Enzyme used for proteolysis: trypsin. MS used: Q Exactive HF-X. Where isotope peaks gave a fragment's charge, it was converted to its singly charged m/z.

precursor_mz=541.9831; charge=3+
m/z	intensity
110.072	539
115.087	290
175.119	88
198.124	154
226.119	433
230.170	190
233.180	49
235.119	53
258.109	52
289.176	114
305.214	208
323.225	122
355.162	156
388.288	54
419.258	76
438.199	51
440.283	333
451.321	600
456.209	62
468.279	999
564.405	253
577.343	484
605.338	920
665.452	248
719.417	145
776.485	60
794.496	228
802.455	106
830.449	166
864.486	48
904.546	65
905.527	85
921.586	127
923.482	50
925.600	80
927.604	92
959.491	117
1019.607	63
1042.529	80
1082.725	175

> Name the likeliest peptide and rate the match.
(+304.21)-YHPQETLK(+304.21) 99%

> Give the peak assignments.
y1 451.32; y2 564.41; y3 665.45; y4 794.50; y6 1019.61; b1 468.28; b2 605.34; b4 830.45; b5 959.49; y4-H2O 776.49; y5-H2O 904.55; y5-NH3 905.53; b6-H2O 1042.53; a1 440.28; a2 577.34; a4 802.46; int PQ-CO 198.12; int PQ 226.12; int HP 235.12; int QE 258.11; int PQE 355.16; int PQET 456.21; immonium H 110.07; whole tag 305.21

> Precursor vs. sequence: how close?
theoretical_mz=541.9832; error=-0.2 ppm.